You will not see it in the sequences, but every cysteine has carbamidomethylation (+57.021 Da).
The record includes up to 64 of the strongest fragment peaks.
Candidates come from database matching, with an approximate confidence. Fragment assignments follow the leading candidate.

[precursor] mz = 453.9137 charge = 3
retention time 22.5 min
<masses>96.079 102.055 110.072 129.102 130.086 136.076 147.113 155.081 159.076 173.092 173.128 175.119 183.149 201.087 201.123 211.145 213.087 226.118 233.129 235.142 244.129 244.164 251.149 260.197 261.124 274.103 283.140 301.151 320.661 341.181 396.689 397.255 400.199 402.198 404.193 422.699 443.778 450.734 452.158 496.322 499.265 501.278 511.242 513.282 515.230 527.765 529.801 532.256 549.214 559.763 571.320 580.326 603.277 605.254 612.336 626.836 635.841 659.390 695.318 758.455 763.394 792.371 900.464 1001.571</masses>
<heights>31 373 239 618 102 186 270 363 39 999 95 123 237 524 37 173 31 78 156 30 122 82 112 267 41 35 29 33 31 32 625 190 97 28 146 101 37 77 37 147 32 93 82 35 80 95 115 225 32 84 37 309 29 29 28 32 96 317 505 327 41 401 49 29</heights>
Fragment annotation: y1 at 147.11; y2 at 260.20; y3 at 397.26; y4 at 496.32; y5 at 659.39; y6 at 758.46; y7(2+) at 443.78; y8 at 1001.57; y9(2+) at 529.80; y10(2+) at 580.33; b2 at 201.09; y1-H2O at 129.10; y1-NH3 at 130.09; y10-H2O(2+) at 571.32; y11-H2O(2+) at 635.84; a2 at 173.09; int(TG) at 159.08; int(DK) at 244.13; int(HL) at 251.15; int(TGD) at 274.10; int(GDK) at 301.15; int(YVH) at 400.20; int(TGDK) at 402.20; int(VYVH) at 499.27; int(YVHL) at 513.28; E immonium at 102.06; H immonium at 110.07; Y immonium at 136.08
Best hit: AETGDKVYVHLK 99%
Mods: none | Formula: C61H98N16O19 | Monoisotopic mass: 1358.7194 Da | Bond coverage: 10 of 11 | Protein: Ceruloplasmin (CP, P00450) | Species: Homo sapiens | Order not fixed by the main ion series: A1-E2

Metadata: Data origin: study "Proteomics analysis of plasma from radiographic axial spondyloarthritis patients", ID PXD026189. Biological source: Homo sapiens. Recorded for this sample: material: depleted plasma; time: baseline; treatment: none (pre-treatment); clinical group: axial spondyloarthritis, non-responder. Digestion enzyme: trypsin. The data come from Q Exactive HF.